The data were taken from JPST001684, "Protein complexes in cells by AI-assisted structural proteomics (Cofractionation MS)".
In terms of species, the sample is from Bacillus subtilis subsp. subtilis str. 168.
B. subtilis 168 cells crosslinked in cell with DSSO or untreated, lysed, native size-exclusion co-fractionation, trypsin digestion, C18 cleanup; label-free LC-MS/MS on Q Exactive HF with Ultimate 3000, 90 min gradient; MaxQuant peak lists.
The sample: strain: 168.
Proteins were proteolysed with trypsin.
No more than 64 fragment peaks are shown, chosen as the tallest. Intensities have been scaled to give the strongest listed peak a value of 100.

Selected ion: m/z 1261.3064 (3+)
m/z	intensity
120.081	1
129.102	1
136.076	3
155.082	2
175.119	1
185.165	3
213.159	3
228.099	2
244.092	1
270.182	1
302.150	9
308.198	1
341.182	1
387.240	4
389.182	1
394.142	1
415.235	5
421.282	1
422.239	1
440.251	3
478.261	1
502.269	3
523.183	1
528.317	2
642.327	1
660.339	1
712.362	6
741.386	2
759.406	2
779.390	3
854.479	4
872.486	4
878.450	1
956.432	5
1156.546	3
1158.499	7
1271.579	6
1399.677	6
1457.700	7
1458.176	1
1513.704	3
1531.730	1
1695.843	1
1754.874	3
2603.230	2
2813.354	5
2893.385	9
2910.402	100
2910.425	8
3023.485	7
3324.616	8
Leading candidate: LVGTSPGFIPPILNEDVYDEIIKISDEDAYTTTR
Confidence: 90%
Formula: C170H265N39O58; Calculated mass: 3780.8986 Da; Precursor error: -0.3 ppm; Protein: Probable cysteine synthase (ytkP, O34476); Species: Bacillus subtilis; Observed mass: 3780.897 Da; Order taken from the database: L1-V2, T4-S5, P6-F8, P11-I12, L13-D19, E20-I22, S25-D26, E27-D28, A29-Y30
Assigned peaks: 302.150 internal-PGF; 2893.385 y25-17; 2910.425 y25; 3324.616 y29; 3023.485 y26; 1158.499 y10; 1399.677 y12; 712.362 y6; 1271.579 y11; 956.432 y8; 415.235 internal-PGFI; 2813.354 y24; 854.479 b9-18; 872.486 b9; 185.165 a2; 136.076 imm Y; 213.159 b2; 1754.874 y15; 440.251 b5-18; 741.386 b8-18; 2603.230 y22; 759.406 b8; 389.182 internal-SPGF; 120.081 imm F; 421.282 internal-IPPI; 308.198 internal-IPP; 175.119 y1; 478.261 y4; 270.182 b3